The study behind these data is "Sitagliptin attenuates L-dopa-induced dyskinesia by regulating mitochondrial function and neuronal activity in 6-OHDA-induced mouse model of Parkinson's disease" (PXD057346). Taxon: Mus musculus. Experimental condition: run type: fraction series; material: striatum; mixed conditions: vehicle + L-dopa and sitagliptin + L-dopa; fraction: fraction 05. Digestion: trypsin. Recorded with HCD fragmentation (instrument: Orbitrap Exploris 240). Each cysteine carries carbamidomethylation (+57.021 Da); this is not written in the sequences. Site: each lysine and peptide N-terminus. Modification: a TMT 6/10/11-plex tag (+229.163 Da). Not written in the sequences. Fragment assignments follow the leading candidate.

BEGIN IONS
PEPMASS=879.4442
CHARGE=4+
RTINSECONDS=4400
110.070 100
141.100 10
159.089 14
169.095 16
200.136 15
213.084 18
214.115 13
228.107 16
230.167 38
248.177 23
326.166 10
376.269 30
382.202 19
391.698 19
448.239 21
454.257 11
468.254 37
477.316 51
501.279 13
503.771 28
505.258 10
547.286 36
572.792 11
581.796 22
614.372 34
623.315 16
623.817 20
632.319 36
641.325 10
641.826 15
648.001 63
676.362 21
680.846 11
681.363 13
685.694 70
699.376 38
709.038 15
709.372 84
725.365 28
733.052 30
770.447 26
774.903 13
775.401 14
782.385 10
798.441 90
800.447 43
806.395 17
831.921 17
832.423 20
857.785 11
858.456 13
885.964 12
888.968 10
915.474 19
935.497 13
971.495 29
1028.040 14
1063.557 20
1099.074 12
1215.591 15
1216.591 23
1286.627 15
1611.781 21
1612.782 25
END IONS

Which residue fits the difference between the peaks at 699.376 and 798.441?
The difference is 99.065, which corresponds to valine (V), residue mass 99.068.

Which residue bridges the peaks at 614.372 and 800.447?
The residue mass of tryptophan (W) is 186.079, which matches the gap of 186.075.

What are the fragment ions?
376.269 (y1), 477.316 (y2), 614.372 (y3), 800.447 (y4), 915.474 (y5), 1215.591 (y8), 1286.627 (y9), 1611.781 (y12), 806.395 (y12^2+), 501.279 (b3), 699.376 (b5), 798.441 (b6), 935.497 (b7), 468.254 (b7^2+), 503.771 (b8^2+), 547.286 (b9^2+), 641.325 (b11^2+), 725.365 (b13^2+), 774.903 (b14^2+), 831.921 (b15^2+), 681.363 (b5-18), 581.796 (b10-18^2+), 632.319 (b11-18^2+), 680.846 (b12-18^2+), 770.447 (a6), 141.100 (int(PA-28)), 169.095 (int(PA)), 213.084 (int(PD)), 214.115 (int(VN)), 326.166 (int(PDI)), 382.202 (int(PAVN)), 110.070 (imm. H), 159.089 (imm. W), 230.167 (tag ion), 641.826 (b11^2+ isotope), 775.401 (b14^2+ isotope), 832.423 (b15^2+ isotope), 1612.782 (y12 isotope)

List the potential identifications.
SPSPTVHASSTPAVNIQPDIAGGWDWHTK (99%)

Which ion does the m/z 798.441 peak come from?
It is b6 at m/z 798.441: the first 6 residues (SPSPTV), charge 1+.